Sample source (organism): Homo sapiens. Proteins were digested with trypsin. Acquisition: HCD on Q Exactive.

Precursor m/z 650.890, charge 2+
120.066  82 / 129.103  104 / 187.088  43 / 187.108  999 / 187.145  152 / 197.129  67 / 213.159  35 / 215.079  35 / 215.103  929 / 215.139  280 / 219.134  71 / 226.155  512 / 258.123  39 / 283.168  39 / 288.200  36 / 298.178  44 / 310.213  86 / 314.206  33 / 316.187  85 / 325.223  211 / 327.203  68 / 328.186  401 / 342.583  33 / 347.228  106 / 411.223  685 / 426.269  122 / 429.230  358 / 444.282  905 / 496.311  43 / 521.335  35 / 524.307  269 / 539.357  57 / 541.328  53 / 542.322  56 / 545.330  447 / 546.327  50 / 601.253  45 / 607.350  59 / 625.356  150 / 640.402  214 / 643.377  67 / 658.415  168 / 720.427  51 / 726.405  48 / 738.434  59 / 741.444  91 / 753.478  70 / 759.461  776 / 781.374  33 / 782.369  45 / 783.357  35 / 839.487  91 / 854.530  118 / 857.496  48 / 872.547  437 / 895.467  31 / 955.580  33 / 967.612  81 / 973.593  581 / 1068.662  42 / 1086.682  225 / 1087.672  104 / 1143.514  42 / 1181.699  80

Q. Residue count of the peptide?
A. Number of residues: 12.

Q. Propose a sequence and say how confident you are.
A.
- DVLTITLTPKVT | near certain

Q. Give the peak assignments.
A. 187.11 is a2 | 215.10 is b2 | 444.28 is y4 | 759.46 is y7 | 411.22 is b4-H2O | 973.59 is y9 | 226.16 is internal PK | 545.33 is y5 | 872.55 is y8 | 328.19 is b3 | 429.23 is b4 | 215.14 is internal LT | 524.31 is b5-H2O | 1086.68 is y10 | 640.40 is y6-H2O | 325.22 is internal PKV | 658.42 is y6 | 187.15 is internal LT-CO | 625.36 is b6-H2O | 426.27 is y4-H2O | 854.53 is y8-H2O | 347.23 is y3 | 741.44 is y7-H2O | 839.49 is b8-H2O | 316.19 is internal TIT | 120.07 is y1 | 219.13 is y2 | 327.20 is internal TPK | 197.13 is internal LT-H2O | 738.43 is b7-H2O | 542.32 is b5 | 857.50 is b8 | 298.18 is internal TIT-H2O | 1068.66 is y10-H2O | 213.16 is internal VL | 314.21 is internal VLT | 955.58 is y9-H2O